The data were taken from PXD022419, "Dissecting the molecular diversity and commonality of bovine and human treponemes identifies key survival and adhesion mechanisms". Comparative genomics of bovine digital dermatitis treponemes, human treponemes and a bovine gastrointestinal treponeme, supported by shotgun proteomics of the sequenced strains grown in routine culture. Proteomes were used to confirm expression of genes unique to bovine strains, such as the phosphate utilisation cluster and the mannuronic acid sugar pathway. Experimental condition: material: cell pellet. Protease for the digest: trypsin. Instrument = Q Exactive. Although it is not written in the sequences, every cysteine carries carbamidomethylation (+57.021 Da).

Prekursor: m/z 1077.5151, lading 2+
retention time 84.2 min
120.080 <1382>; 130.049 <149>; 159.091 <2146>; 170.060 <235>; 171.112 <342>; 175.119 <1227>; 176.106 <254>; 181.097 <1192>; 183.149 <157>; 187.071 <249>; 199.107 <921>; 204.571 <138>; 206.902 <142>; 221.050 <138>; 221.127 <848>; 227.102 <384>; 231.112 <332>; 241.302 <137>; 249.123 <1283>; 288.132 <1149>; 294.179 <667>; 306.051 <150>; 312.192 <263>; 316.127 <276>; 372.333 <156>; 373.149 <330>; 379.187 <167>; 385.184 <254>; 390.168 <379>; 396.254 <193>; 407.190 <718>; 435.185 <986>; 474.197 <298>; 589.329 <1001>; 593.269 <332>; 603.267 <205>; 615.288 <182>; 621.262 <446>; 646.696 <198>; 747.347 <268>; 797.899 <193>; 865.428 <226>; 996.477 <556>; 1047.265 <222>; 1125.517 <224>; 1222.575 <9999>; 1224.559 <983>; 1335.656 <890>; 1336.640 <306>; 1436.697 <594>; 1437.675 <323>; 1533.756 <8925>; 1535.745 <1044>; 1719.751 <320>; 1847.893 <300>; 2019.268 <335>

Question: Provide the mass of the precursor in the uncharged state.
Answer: 2153.016 Da, from (m/z − 1.00728) × 2.

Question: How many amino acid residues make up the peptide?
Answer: The peptide is 18 residues long.

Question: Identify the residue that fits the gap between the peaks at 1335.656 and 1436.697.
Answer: gap=101.041; residue=threonine (T); residue mass=101.048

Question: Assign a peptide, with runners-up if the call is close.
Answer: FTGEWPTLPEMFEITAER
Estimated confidence: 99%

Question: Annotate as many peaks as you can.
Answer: 120.080 [imm F] | 159.091 [imm W] | 171.112 [int(PT-CO)] | 175.119 [y_1] | 181.097 [int(PT-H2O)] | 187.071 [int(GE)] | 199.107 [int(PT)] | 221.127 [a_2] | 227.102 [int(PE)] | 231.112 [b_2-H2O] | 249.123 [b_2] | 288.132 [b_3-H2O] | 294.179 [int(PTL-H2O)] | 312.192 [int(PTL)] | 316.127 [int(EW)] | 373.149 [int(GEW)] | 385.184 [int(WPT)] | 407.190 [a_4] | 435.185 [b_4] | 474.197 [int(TGEW)] | 589.329 [y_5] | 593.269 [a_5] | 621.262 [b_5] | 865.428 [y_7] | 996.477 [y_8] | 1125.517 [y_9] | 1222.575 [y_10] | 1335.656 [y_11] | 1436.697 [y_12] | 1533.756 [y_13]